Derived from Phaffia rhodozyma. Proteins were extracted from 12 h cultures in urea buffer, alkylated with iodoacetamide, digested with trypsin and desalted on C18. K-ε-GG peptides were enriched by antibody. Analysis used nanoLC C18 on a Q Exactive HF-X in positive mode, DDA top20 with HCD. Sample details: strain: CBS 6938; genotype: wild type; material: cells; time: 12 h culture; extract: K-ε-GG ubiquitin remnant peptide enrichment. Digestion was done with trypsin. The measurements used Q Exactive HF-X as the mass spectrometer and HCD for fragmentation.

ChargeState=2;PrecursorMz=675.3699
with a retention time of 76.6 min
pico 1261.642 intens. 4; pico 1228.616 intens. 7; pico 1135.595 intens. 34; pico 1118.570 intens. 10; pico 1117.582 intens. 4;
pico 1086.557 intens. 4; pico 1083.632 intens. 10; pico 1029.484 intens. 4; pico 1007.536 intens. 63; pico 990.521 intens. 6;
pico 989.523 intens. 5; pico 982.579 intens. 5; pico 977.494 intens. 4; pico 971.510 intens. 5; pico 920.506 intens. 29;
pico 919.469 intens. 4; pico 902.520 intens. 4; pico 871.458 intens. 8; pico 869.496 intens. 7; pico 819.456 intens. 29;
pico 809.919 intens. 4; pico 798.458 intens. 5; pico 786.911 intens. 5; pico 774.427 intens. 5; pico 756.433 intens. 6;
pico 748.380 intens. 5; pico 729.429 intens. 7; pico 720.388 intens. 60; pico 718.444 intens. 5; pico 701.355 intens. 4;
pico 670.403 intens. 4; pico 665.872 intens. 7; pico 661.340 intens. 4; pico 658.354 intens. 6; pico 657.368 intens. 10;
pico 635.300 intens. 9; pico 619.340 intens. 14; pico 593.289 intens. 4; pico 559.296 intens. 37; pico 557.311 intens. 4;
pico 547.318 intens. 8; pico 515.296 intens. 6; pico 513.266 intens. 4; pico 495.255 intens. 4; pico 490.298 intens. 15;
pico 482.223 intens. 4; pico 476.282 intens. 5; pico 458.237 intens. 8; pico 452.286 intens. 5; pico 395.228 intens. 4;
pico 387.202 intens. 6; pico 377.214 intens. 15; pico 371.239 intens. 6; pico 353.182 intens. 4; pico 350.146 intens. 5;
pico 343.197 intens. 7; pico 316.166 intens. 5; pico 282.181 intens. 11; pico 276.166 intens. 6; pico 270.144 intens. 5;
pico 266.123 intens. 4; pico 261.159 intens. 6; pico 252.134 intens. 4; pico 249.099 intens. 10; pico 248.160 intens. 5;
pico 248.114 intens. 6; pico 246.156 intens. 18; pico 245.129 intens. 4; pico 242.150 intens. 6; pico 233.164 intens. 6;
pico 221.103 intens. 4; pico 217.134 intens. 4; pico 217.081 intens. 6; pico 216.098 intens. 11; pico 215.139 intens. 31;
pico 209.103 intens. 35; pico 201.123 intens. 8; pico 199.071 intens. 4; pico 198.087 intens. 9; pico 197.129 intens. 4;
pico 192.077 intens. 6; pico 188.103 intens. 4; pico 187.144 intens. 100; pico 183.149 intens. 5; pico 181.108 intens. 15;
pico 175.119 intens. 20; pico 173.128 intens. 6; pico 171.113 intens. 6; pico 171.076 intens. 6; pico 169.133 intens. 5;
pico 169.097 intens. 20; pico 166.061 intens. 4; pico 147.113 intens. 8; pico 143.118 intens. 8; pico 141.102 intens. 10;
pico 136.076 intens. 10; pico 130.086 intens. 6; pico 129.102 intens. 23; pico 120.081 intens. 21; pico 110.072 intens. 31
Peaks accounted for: int(TV-CO) = 173.128 | y1 = 175.119 | a2 = 187.144 | int(QS-CO) = 188.103 | b2-H2O = 197.129 | int(QS-H2O) = 198.087 | int(TV) = 201.123 | b2 = 215.139 | int(QS) = 216.098 | int(LQ) = 242.150 | y2 = 276.166 | b3 = 343.197 | y3 = 377.214 | y4 = 490.298 | b5-H2O = 513.266 | y10-H2O²⁺ = 559.296 | y5 = 619.340 | y6 = 720.388 | y7 = 819.456 | y8 = 920.506 | y9-H2O = 989.523 | y9-H2O iso1 = 990.521 | y9 = 1007.536 | y10-H2O = 1117.582 | y10-NH3 = 1118.570 | y10 = 1135.595
Assignment: TLQSTVTELTTR
Estimated probability: 0.99
Mods: none; From protein: Uncharacterized protein (A0A0F7SX64); Position in protein: 690-701; Organism: Phaffia rhodozyma; Observed mass: 1348.725 Da